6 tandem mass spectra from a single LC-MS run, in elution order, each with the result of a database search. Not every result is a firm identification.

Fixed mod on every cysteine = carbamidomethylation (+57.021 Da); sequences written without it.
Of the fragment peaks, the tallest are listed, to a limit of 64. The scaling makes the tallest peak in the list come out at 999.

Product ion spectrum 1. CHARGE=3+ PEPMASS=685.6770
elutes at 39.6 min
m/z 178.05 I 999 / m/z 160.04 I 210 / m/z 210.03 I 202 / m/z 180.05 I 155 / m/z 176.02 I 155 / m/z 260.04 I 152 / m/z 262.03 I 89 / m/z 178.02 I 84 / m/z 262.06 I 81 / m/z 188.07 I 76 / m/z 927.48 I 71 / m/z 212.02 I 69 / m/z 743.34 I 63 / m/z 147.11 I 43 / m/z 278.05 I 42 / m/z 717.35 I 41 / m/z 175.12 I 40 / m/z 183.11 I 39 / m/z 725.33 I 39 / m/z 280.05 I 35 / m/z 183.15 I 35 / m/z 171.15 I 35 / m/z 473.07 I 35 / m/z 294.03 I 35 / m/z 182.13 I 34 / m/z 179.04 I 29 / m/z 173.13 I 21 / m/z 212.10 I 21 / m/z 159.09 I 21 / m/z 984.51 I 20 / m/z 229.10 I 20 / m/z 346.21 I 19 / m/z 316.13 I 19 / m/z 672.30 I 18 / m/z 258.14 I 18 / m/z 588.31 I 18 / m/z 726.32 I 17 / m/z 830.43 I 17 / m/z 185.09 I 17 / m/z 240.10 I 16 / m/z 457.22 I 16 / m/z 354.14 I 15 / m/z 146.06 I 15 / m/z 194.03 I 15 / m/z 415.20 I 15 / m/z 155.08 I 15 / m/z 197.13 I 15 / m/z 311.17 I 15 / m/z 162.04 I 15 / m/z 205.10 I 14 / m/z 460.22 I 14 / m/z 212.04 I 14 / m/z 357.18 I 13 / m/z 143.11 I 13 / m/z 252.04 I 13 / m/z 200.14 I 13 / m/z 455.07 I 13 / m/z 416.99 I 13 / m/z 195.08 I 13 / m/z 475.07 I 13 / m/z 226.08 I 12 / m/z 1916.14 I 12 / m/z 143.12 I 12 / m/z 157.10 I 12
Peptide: SPMVEQAVQTGPLENQAQK
Match confidence: probable
Formula: C86H143N25O31S
Calculated mass: 2054.0103 Da
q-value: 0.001
Observed mass: 2054.009 Da
Marked peaks: 147.11 (y1+) | 157.10 (a2+) | 185.09 (b2+) | 258.14 (y2-NH3+) | 316.13 (b3+) | 346.21 (y3+) | 415.20 (b4+) | 588.31 (y5+) | 672.30 (b6+) | 717.35 (y6+) | 725.33 (b7-H2O+) | 743.34 (b7+) | 830.43 (y7+) | 927.48 (y8+) | 984.51 (y9+)

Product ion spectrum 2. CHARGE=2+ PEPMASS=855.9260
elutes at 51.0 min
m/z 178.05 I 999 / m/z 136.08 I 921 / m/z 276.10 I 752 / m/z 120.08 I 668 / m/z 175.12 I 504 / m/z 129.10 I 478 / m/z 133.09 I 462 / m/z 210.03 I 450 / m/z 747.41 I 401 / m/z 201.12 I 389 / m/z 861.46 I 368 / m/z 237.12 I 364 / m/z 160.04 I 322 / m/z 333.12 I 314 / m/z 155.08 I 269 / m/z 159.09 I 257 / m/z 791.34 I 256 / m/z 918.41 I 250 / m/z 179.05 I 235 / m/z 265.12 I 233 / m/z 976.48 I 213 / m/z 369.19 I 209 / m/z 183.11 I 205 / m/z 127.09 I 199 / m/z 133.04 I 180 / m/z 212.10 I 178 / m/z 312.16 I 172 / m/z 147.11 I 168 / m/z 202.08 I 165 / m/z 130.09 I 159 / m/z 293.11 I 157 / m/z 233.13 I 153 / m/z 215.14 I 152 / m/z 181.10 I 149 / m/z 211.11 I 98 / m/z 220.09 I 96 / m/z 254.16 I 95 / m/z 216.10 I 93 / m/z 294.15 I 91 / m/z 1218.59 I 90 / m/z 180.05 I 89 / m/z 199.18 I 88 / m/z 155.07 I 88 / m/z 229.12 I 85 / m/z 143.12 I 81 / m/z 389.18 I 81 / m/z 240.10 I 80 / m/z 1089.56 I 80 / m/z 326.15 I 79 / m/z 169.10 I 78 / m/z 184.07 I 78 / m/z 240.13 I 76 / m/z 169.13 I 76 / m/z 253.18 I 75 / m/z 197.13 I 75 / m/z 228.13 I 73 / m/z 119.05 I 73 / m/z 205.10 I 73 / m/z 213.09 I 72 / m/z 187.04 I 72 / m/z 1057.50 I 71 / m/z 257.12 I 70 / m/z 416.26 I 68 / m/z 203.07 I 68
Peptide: EVTYELDNPSFQIR
Match confidence: confident
Formula: C76H115N19O26
Calculated mass: 1709.8261 Da
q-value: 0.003
Observed mass: 1709.837 Da
Marked peaks: 120.08 (imm(F)) | 136.08 (imm(Y)) | 175.12 (y1+) | 201.12 (a2+) | 211.11 (b2-H2O+) | 229.12 (b2+) | 312.16 (b3-H2O+) | 416.26 (y3+) | 747.41 (y6+) | 861.46 (y7+) | 976.48 (y8+) | 1089.56 (y9+) | 1218.59 (y10+)

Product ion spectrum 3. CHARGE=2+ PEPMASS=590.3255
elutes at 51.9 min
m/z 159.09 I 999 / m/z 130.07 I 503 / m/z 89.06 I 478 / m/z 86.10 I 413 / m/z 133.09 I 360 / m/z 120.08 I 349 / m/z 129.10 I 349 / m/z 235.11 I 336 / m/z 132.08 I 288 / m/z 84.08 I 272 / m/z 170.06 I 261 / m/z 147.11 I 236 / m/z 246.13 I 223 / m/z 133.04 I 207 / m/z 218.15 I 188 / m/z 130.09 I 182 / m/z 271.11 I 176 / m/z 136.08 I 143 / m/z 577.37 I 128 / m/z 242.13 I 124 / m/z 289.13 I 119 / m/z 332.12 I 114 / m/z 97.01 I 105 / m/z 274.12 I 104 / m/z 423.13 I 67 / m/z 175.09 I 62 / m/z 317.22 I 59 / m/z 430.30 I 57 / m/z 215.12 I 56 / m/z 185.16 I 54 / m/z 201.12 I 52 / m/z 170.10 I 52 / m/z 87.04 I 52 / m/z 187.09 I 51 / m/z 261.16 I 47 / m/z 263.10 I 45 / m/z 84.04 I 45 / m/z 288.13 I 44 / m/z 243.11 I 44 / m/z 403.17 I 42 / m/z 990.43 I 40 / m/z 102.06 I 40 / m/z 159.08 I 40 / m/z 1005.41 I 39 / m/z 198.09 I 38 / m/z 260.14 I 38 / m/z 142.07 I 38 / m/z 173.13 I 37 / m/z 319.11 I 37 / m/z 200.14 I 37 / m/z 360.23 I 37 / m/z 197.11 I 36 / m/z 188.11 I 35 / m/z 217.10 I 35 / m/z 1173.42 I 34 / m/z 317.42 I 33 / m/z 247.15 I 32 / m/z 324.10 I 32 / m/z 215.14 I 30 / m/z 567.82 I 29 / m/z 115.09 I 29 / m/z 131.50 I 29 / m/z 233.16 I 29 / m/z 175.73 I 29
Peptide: WTDTVFLVAK
Match confidence: confident
Formula: C57H86N12O15
Calculated mass: 1178.6336 Da
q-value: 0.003
Observed mass: 1178.636 Da
Marked peaks: 84.08 (imm(K-NH3)) | 86.10 (imm(L/I)) | 120.08 (imm(F)) | 129.10 (y1-H2O+) | 130.09 (y1-NH3+) | 147.11 (y1+) | 159.09 (imm(W)) | 200.14 (y2-H2O+) | 201.12 (y2-NH3+) | 218.15 (y2+) | 260.14 (a2+) | 288.13 (b2+) | 317.22 (y3+) | 360.23 (internal VFL) | 403.17 (b3+) | 430.30 (y4+) | 577.37 (y5+)

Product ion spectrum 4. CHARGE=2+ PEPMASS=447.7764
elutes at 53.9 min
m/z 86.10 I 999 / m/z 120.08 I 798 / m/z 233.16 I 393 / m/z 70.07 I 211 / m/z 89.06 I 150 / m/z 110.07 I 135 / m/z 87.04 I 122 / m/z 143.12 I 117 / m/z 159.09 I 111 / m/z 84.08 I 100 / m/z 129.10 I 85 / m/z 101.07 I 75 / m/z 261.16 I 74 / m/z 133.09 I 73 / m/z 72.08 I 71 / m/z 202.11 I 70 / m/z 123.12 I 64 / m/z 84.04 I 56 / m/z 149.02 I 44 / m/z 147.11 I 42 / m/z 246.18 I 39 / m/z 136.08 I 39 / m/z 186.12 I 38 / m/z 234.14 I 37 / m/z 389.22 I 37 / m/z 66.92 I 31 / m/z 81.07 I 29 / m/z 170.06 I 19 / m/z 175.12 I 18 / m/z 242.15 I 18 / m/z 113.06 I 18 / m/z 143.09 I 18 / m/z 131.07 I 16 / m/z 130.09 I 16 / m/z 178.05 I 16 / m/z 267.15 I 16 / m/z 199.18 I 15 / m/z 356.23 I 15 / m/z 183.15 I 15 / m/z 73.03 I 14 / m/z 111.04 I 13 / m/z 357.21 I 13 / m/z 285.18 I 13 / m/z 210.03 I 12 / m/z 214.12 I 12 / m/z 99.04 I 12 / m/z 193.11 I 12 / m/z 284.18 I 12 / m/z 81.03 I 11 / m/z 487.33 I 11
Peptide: LFFLQVK
Match confidence: unlikely
Observed mass: 893.538 Da
Marked peaks: 72.08 (imm(V)) | 84.04 (imm(Q-NH3)) | 84.08 (imm(K-NH3)) | 86.10 (imm(L/I)) | 101.07 (imm(Q)) | 120.08 (imm(F)) | 129.10 (y1-H2O+) | 130.09 (y1-NH3+) | 147.11 (y1+) | 233.16 (a2+) | 242.15 (internal LQ) | 246.18 (y2+) | 261.16 (b2+) | 356.23 (y3-H2O+) | 357.21 (y3-NH3+) | 389.22 (internal FLQ) | 487.33 (y4+)

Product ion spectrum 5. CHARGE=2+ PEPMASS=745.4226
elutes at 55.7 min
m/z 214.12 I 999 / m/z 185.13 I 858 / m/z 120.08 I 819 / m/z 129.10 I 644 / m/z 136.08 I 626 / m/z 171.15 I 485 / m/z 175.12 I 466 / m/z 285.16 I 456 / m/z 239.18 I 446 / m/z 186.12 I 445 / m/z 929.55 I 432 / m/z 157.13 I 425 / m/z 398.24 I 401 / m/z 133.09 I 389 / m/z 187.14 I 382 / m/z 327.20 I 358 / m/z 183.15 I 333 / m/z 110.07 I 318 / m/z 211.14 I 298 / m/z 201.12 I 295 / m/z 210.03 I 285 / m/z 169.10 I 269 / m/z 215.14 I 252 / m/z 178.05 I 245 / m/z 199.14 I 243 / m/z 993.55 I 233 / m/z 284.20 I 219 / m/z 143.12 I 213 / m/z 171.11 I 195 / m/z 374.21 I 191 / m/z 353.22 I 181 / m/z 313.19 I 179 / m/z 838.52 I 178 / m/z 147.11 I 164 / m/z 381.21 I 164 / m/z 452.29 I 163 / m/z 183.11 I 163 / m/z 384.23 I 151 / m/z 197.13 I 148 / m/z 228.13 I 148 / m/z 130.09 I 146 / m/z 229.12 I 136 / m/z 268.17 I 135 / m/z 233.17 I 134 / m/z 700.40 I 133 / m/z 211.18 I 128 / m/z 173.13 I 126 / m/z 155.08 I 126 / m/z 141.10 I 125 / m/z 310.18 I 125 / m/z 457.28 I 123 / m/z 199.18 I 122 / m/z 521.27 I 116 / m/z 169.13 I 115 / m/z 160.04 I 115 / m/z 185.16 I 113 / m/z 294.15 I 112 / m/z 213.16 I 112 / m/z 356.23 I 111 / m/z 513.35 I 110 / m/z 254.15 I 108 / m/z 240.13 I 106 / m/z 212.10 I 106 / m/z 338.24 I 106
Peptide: LAVNVPLYVNLM(ox)K
Match confidence: confident
Formula: C69H116N16O18S
Calculated mass: 1488.8374 Da
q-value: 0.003
Observed mass: 1488.831 Da
Marked peaks: 129.10 (y1-H2O+) | 130.09 (y1-NH3+) | 136.08 (imm(Y)) | 147.11 (y1+) | 157.13 (a2+) | 185.13 (b2+) | 284.20 (b3+) | 285.16 (internal AVN) | 294.15 (y2+) | 313.19 (internal VNV) | 327.20 (internal VNL) | 374.21 (internal PLY) | 381.21 (b4-NH3+) | 384.23 (internal AVNV) | 398.24 (b4+) | 521.27 (y4+) | 700.40 (internal PLYVNL) | 929.55 (y8-CH4SO+) | 993.55 (y8+)

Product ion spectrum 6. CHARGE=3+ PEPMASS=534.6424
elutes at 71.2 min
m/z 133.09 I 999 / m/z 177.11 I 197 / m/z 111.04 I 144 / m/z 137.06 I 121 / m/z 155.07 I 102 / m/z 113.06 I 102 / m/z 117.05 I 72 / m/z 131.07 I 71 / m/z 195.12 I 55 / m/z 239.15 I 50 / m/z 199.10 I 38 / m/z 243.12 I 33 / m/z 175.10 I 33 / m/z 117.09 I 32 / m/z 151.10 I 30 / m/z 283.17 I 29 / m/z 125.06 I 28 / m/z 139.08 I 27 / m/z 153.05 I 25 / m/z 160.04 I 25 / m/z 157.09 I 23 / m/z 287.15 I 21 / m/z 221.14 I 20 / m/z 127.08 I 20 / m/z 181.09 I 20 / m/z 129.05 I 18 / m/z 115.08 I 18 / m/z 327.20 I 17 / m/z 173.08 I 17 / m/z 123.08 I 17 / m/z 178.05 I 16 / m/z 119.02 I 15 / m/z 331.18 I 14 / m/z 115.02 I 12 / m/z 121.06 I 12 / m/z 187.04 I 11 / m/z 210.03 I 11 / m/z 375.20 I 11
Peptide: no reliable match
Observed mass: 1600.905 Da

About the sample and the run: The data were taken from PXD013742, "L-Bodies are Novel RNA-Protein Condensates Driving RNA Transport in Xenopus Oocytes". The specimen is from Xenopus laevis. Experimental condition: material: oocyte lysate, cross-linked, size-exclusion void-volume fractions; time: stage II oocyte. The protease here was trypsin. These spectra were measured on Q Exactive.